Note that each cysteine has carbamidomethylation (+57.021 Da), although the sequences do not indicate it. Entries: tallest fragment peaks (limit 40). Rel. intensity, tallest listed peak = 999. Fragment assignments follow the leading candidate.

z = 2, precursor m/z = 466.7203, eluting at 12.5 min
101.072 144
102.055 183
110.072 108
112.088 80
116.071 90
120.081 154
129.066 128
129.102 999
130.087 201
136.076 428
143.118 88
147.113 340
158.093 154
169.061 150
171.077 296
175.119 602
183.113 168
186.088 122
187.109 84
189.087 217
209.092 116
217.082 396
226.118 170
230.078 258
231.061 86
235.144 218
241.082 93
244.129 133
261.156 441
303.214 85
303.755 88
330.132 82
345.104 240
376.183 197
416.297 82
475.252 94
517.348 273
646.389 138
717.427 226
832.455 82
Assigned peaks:
y1 +K	147.113
y2 +N	261.156
y3 +D	376.183
y4 +V	475.252
y1-H2O	129.102
y1-NH3	130.087
y2-NH3	244.129
Call: INDDVDNK (98%)
Modifications: none
Molecular formula: C37H61N11O17
Theoretical neutral mass: 931.4247 Da
Explained intensity: 29%
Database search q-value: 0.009
Protein: Vesicle-fusing ATPase 1 (comt, P46461)
Taxon: Drosophila melanogaster
Measured neutral mass: 931.426 Da
Order not shown by the fragments: I1-D4
Probable second peptide in the scan: TDAETLKR (2+, m/z 467.25): y1 175.119, b2 217.082, y2 303.214, y3 416.297, y4 517.348, y5 646.389, y6 717.427, y7 832.455

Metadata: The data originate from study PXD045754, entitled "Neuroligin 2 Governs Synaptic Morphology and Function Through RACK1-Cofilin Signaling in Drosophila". Species of origin: Drosophila melanogaster. The peptides result from digestion with trypsin. The instrument in this experiment was Q Exactive; ions were fragmented by HCD.